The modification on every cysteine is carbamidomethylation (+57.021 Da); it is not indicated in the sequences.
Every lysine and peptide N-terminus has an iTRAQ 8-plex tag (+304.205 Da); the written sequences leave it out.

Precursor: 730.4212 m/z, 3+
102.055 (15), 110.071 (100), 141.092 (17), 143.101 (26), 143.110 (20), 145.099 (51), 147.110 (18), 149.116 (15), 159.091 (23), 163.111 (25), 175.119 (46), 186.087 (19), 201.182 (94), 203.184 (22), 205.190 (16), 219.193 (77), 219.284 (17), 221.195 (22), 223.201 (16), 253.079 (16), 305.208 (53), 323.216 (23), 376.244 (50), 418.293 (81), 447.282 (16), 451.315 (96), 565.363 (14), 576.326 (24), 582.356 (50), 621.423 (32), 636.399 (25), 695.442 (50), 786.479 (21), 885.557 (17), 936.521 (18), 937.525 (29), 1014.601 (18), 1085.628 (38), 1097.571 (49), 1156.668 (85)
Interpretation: LGFTGSTEIGQVIMK
How sure: 90%
Alternative assignments: nothing close
Modifications: only the fixed ones
Calculated monoisotopic mass: 2188.2387 Da
Share of listed intensity explained: 27%
Bond coverage: 5 of 14
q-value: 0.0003
Protein's organism: Penaeus vannamei
Precursor neutral mass: 2188.242 Da
Order taken from the database: G2-E8, I9-V12
Peaks accounted for: 102.06 = E immonium; 305.21 = whole tag; 418.29 = b1; 451.32 = y1; 582.36 = y2; 695.44 = y3; 1097.57 = b8

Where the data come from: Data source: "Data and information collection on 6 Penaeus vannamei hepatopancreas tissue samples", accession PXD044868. The sample was obtained from Penaeus vannamei. Sample conditions: material: hepatopancreas; treatment: white spot syndrome virus infection; time: 12 h post infection. Enzyme: trypsin. The instrument was Q Exactive HF.